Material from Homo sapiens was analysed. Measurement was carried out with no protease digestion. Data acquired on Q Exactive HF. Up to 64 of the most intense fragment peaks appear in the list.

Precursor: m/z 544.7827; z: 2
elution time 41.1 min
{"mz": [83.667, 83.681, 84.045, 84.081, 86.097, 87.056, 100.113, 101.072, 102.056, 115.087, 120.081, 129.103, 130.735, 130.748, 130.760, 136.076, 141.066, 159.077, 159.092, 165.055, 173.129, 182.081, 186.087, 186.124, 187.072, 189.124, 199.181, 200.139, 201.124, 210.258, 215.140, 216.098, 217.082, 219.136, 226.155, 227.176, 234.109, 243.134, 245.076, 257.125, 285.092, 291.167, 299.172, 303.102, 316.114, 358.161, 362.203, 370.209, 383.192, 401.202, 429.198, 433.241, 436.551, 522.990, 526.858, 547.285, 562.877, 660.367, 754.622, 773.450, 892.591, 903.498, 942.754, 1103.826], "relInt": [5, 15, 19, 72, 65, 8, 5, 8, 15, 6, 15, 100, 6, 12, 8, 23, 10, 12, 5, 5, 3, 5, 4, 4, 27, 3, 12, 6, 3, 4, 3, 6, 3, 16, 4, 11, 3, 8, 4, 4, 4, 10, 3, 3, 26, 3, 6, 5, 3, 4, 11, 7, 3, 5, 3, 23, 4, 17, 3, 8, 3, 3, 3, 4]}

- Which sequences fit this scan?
    ADELINAAKGS (very high)

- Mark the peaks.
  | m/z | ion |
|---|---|
| 291.167 | y(3) |
| 362.203 | y(4) |
| 433.241 | y(5) |
| 547.285 | y(6) |
| 660.367 | y(7) |
| 773.450 | y(8) |
| 187.072 | b(2) |
| 316.114 | b(3) |
| 429.198 | b(4) |
| 159.077 | a(2) |
| 401.202 | a(4) |
| 257.125 | internal NAA |
| 299.172 | internal INA |
| 358.161 | internal DEL |
| 370.209 | internal INAA |
| 84.045 | Imm-E-H2O |
| 84.081 | Imm-K-NH3 |
| 86.097 | Imm-L/I |
| 87.056 | Imm-N |
| 102.056 | Imm-E |